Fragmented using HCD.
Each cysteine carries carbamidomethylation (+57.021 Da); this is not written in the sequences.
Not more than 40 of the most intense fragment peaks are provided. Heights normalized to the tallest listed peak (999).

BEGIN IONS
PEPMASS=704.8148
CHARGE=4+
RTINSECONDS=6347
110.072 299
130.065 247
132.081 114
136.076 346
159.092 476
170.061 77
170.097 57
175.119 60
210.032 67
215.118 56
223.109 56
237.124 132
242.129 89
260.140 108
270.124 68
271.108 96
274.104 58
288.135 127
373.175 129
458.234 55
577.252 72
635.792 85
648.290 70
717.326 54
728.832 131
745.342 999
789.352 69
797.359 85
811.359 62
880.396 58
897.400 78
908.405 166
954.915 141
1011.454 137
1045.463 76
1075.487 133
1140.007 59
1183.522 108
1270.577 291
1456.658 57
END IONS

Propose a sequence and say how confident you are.
* WTYSEGALDEAHWPQHYPACGGQR [0.99]

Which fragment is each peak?
110.072 is immonium H, 136.076 is immonium Y, 159.092 is immonium W, 175.119 is y1, 260.140 is a2, 270.124 is b2-H2O, 274.104 is internal-SEG, 288.135 is b2, 373.175 is y7^2+, 577.252 is y5, 635.792 is y11^2+, 648.290 is y6, 717.326 is y19^3+, 728.832 is y12^2+, 745.342 is y7, 789.352 is y21^3+, 797.359 is y13^2+, 897.400 is y15^2+, 954.915 is b16^2+, 1011.454 is y17^2+, 1045.463 is y9, 1075.487 is y19^2+, 1140.007 is y20^2+, 1183.522 is y21^2+, 1270.577 is y11, 1456.658 is y12